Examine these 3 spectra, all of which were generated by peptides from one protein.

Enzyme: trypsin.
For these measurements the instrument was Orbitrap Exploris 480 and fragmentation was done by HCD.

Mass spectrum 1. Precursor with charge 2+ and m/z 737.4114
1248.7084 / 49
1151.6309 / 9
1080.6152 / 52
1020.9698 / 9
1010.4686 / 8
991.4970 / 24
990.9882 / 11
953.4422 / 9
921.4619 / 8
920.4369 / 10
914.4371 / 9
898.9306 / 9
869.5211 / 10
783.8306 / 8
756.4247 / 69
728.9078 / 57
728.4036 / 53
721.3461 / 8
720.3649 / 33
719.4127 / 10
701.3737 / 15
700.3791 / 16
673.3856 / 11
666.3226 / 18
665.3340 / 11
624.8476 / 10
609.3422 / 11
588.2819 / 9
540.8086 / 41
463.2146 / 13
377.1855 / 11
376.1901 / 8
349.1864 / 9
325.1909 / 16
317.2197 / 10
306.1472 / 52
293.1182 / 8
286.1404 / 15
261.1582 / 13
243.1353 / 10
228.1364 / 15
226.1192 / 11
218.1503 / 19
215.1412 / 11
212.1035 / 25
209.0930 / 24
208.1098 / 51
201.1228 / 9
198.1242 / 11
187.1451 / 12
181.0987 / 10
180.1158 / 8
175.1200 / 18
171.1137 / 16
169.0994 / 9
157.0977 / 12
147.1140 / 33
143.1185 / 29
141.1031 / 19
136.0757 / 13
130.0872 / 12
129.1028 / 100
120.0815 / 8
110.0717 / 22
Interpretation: QPPAPNLPQDVVAK
Assignment confidence: confident
Fragment assignments: 129.1028 (y1-18) | 130.0872 (y1-17) | 141.1031 (int(PA-28)) | 143.1185 (int(VA-28)) | 147.1140 (y1) | 169.0994 (int(PA)) | 171.1137 (int(VA)) | 198.1242 (a2) | 201.1228 (y2-17) | 208.1098 (b2-18) | 209.0930 (b2-17) | 212.1035 (int(PN)) | 218.1503 (y2) | 226.1192 (b2) | 228.1364 (int(NL)) | 306.1472 (b3-17) | 317.2197 (y3) | 325.1909 (int(PNL)) | 377.1855 (b4-17) | 540.8086 (y10^2) | 588.2819 (b6-17) | 624.8476 (y12^2) | 673.3856 (y13^2) | 700.3791 (b7-18) | 701.3737 (b7-17) | 728.4036 (p-18^2) | 728.9078 (p-17^2) | 756.4247 (y7) | 869.5211 (y8) | 1080.6152 (y10) | 1151.6309 (y11) | 1248.7084 (y12)

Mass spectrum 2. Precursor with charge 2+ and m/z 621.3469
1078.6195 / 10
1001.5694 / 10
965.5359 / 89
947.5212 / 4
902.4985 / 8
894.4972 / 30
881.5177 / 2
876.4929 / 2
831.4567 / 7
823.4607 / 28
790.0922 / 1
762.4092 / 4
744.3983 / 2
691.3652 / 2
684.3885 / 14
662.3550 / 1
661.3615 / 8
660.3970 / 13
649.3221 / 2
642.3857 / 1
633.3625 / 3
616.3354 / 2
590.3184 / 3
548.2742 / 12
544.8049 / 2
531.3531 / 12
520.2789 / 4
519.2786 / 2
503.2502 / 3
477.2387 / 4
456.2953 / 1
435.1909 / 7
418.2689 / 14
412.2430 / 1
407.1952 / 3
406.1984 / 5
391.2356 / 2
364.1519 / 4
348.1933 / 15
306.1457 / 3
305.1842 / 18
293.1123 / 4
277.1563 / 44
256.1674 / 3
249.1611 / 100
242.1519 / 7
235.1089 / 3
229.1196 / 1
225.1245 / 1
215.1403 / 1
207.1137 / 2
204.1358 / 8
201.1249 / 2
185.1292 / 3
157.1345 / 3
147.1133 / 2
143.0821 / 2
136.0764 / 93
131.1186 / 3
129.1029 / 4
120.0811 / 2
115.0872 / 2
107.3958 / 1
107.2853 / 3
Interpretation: YLAAYELLTGK
Assignment confidence: confident
Fragment assignments: 115.0872 (int(AA-28)) | 129.1029 (y1-18) | 136.0764 (imm. Y) | 143.0821 (int(AA)) | 147.1133 (y1) | 157.1345 (int(LA-28)) | 185.1292 (int(LA)) | 204.1358 (y2) | 207.1137 (int(AY-28)) | 215.1403 (int(LT)) | 235.1089 (int(AY)) | 249.1611 (a2) | 256.1674 (int(LAA)) | 277.1563 (b2) | 293.1123 (int(YE)) | 305.1842 (y3) | 306.1457 (int(AAY)) | 348.1933 (b3) | 364.1519 (int(AYE)) | 406.1984 (int(YEL)) | 418.2689 (y4) | 435.1909 (int(AAYE)) | 477.2387 (int(AYEL)) | 531.3531 (y5) | 642.3857 (y6-18) | 660.3970 (y6) | 823.4607 (y7) | 876.4929 (y8-18) | 894.4972 (y8) | 947.5212 (y9-18) | 965.5359 (y9) | 1078.6195 (y10)

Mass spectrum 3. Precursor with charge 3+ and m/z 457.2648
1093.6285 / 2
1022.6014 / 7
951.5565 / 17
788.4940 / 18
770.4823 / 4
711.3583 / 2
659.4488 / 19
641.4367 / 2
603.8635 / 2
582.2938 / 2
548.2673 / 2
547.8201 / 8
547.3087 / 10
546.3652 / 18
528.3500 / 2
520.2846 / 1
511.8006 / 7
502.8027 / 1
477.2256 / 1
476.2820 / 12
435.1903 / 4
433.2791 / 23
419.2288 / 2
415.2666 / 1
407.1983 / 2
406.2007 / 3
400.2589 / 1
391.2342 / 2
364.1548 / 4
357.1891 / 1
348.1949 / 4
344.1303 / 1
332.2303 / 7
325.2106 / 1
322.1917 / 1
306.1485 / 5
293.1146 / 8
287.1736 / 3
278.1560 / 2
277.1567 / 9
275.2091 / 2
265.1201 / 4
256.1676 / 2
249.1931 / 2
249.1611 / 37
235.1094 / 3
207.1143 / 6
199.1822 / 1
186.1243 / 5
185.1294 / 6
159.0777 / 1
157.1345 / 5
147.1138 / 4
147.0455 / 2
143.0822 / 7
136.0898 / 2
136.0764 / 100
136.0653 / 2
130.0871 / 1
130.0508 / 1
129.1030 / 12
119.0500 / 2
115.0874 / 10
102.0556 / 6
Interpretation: YLAAYELLTGKK
Assignment confidence: confident
Fragment assignments: 102.0556 (imm. E) | 115.0874 (int(AA-28)) | 129.1030 (y1-18) | 130.0871 (y1-17) | 136.0764 (imm. Y) | 143.0822 (int(AA)) | 147.1138 (y1) | 157.1345 (int(LA-28)) | 159.0777 (int(TG)) | 185.1294 (int(LA)) | 186.1243 (int(GK)) | 207.1143 (int(AY-28)) | 235.1094 (int(AY)) | 249.1611 (a2) | 256.1676 (int(LAA)) | 265.1201 (int(YE-28)) | 275.2091 (y2) | 277.1567 (b2) | 287.1736 (int(TGK)) | 293.1146 (int(YE)) | 306.1485 (int(AAY)) | 332.2303 (y3) | 348.1949 (b3) | 364.1548 (int(AYE)) | 391.2342 (a4) | 400.2589 (int(LTGK)) | 406.2007 (int(YEL)) | 415.2666 (y4-18) | 419.2288 (b4) | 433.2791 (y4) | 435.1903 (int(AAYE)) | 476.2820 (y8^2) | 502.8027 (y9-18^2) | 511.8006 (y9^2) | 528.3500 (y5-18) | 546.3652 (y5) | 582.2938 (b5) | 603.8635 (y11^2) | 641.4367 (y6-18) | 659.4488 (y6) | 770.4823 (y7-18) | 788.4940 (y7) | 951.5565 (y8) | 1022.6014 (y9) | 1093.6285 (y10)

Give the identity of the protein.
Phosphoribosylaminoimidazole-succinocarboxamide synthase (purC, A0A4P6HLR6, Solidesulfovibrio carbinolicus).

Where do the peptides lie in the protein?
QPPAPNLPQDVVAK (266-279), YLAAYELLTGK (284-294), YLAAYELLTGKK (284-295).

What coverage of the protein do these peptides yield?
The peptides cover 26 of the 297 residues, i.e. 9%.